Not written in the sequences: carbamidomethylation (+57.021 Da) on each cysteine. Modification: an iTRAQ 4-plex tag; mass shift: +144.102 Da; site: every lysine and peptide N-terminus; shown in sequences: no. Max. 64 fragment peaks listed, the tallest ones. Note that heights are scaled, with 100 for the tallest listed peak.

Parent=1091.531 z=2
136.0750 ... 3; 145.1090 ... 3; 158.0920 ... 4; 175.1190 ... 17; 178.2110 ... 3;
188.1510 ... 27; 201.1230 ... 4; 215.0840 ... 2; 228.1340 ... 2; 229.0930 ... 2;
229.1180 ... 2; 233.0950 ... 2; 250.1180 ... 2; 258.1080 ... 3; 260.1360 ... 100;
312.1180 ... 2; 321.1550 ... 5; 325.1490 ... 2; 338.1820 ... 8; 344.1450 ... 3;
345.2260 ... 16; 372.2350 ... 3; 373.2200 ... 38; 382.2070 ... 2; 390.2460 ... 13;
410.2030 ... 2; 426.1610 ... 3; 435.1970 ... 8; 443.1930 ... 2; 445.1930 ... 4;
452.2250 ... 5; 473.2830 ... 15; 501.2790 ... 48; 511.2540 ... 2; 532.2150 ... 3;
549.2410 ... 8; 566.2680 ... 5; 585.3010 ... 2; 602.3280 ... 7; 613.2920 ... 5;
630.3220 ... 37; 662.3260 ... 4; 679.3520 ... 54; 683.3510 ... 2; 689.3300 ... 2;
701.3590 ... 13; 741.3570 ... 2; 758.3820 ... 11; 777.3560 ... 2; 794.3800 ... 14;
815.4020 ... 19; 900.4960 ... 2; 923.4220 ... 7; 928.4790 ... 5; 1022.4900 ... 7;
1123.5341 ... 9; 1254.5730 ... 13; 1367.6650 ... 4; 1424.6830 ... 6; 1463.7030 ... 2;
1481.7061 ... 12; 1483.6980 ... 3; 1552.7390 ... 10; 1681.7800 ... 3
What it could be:
#1 DIQEAGGIMTVEDLNNYR [0.99]
Modified residues: only the fixed ones
Formula: C89[13C]3H148N25[15N]O33S
Calculated monoisotopic mass: 2181.0494 Da
Measured neutral mass: 2181.047 Da
Order taken from the database: none
Interpreted peaks:
136.08  imm Y
145.11  tag ion
158.09  y1-NH3
175.12  y1
201.12  int(TV)
215.08  int(MT-H2O)
228.13  int(LN)
229.09  int(NN)
229.12  int(VE)
233.10  int(MT)
258.11  int(QE)
260.14  b1
321.16  y2-NH3
338.18  y2
344.15  int(VED)
345.23  a2
373.22  b2
435.20  y3-NH3
445.19  int(TVED)
452.23  y3
473.28  a3
501.28  b3
549.24  y4-NH3
566.27  y4
602.33  a4
613.29  b4-NH3
630.32  b4
662.33  y5-NH3
679.35  y5
683.35  b5-H2O
701.36  b5
741.36  y13^2
758.38  b6
777.36  y6-NH3
794.38  y6
815.40  b7
900.50  a8
923.42  y7
928.48  b8
1022.49  y8
1123.53  y9
1254.57  y10
1367.67  y11
1424.68  y12
1463.70  y13-H2O
1481.71  y13
1552.74  y14
1681.78  y15

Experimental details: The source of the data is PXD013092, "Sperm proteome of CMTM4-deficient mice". Species: Mus musculus. The sample: material: sperm; itraq mix: Cmtm4 knockout and wild type. Proteins were subjected to digestion with trypsin. The spectra were recorded on Q Exactive.